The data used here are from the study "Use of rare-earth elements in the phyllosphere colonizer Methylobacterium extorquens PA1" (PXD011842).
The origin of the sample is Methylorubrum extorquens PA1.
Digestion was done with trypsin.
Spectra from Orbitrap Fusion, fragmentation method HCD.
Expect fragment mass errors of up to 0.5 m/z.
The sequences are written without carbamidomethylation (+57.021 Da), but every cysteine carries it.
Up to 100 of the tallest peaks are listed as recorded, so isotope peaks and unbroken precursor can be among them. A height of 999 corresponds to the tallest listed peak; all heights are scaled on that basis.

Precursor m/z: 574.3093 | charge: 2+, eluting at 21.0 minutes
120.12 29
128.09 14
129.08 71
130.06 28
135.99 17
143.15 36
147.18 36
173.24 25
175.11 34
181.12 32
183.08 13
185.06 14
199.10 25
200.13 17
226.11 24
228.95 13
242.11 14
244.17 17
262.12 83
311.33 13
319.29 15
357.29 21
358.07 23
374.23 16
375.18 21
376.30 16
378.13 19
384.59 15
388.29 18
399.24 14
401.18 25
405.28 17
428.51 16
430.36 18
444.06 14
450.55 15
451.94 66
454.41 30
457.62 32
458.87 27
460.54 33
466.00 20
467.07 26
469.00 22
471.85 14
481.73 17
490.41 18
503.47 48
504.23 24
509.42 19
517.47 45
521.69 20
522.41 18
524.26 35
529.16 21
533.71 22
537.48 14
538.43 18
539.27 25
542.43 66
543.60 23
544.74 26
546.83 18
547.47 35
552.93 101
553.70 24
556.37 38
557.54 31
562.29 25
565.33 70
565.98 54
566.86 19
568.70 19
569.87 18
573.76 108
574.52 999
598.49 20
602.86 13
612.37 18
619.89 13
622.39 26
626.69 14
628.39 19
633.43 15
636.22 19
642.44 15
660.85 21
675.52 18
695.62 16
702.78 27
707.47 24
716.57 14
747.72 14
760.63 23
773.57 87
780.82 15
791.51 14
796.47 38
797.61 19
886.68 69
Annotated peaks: 147.18 y1, 244.17 b2-H2O, 262.12 b2, 357.29 b3-H2O, 375.18 b3, 444.06 y8^2, 503.47 b5, 517.47 y9^2, 565.33 precursor-H2O^2, 716.57 y6, 773.57 y7, 886.68 y8
Suggested sequence: NM(ox)IGAEQLKK
Estimated probability: 95%
Mass error: -2.3 ppm
Intensity explained: 14%
Bond coverage: 6 of 9
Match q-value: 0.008
Observed mass: 1146.604 Da